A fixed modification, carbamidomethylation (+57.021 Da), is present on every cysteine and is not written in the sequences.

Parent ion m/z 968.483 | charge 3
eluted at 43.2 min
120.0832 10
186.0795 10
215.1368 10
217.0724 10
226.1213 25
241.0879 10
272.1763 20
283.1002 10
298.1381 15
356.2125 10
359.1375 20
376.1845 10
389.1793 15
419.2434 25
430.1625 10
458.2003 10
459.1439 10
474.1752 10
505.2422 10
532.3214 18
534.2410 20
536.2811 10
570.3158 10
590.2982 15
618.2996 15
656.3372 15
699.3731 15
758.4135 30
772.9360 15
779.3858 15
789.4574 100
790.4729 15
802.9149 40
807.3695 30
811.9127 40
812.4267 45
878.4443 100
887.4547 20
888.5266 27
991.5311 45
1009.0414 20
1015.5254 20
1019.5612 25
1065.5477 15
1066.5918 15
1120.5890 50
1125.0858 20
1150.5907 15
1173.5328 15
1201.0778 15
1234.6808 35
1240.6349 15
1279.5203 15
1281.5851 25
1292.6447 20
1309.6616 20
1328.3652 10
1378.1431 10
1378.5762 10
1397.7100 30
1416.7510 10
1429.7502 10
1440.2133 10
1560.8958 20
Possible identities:
1. GIYECAIGNFGVPQYGGTMVGTVIFPR - 90%
Mods: only the fixed ones
Formula: C132H199N33O37S2
Monoisotopic mass: 2902.4146 Da
Intensity explained: 34%
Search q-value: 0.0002
Interpreted peaks:
120.0832 10 "Imm-F"
186.0795 10 "unassigned"
215.1368 10 "unassigned"
217.0724 10 "unassigned"
226.1213 25 "unassigned"
241.0879 10 "unassigned"
272.1763 20 "y2"
283.1002 10 "unassigned"
298.1381 15 "unassigned"
356.2125 10 "unassigned"
359.1375 20 "unassigned"
376.1845 10 "unassigned"
389.1793 15 "int PQY"
419.2434 25 "y3"
430.1625 10 "unassigned"
458.2003 10 "unassigned"
459.1439 10 "unassigned"
474.1752 10 "unassigned"
505.2422 10 "unassigned"
532.3214 18 "y4"
534.2410 20 "unassigned"
536.2811 10 "unassigned"
570.3158 10 "unassigned"
590.2982 15 "unassigned"
618.2996 15 "unassigned"
656.3372 15 "unassigned"
699.3731 15 "y13^2"
758.4135 30 "unassigned"
772.9360 15 "unassigned"
779.3858 15 "unassigned"
789.4574 100 "y7"
790.4729 15 "unassigned"
802.9149 40 "y15-H2O^2"
807.3695 30 "b7"
811.9127 40 "y15^2"
812.4267 45 "unassigned"
878.4443 100 "unassigned"
887.4547 20 "unassigned"
888.5266 27 "y8"
991.5311 45 "unassigned"
1009.0414 20 "unassigned"
1015.5254 20 "unassigned"
1019.5612 25 "y9"
1065.5477 15 "unassigned"
1066.5918 15 "unassigned"
1120.5890 50 "unassigned"
1125.0858 20 "unassigned"
1150.5907 15 "unassigned"
1173.5328 15 "unassigned"
1201.0778 15 "unassigned"
1234.6808 35 "y12"
1240.6349 15 "unassigned"
1279.5203 15 "unassigned"
1281.5851 25 "b12"
1292.6447 20 "unassigned"
1309.6616 20 "unassigned"
1328.3652 10 "unassigned"
1378.1431 10 "unassigned"
1378.5762 10 "unassigned"
1397.7100 30 "y13"
1416.7510 10 "unassigned"
1429.7502 10 "unassigned"
1440.2133 10 "unassigned"
1560.8958 20 "unassigned"

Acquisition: organism=Actinidia chinensis. Sample conditions: material: extracellular vesicles from pollen; treatment: germinated pollen; medium: germination medium (10% sucrose, boric acid, calcium nitrate). The enzyme used for digestion was trypsin. Spectra were acquired on TripleTOF 6600.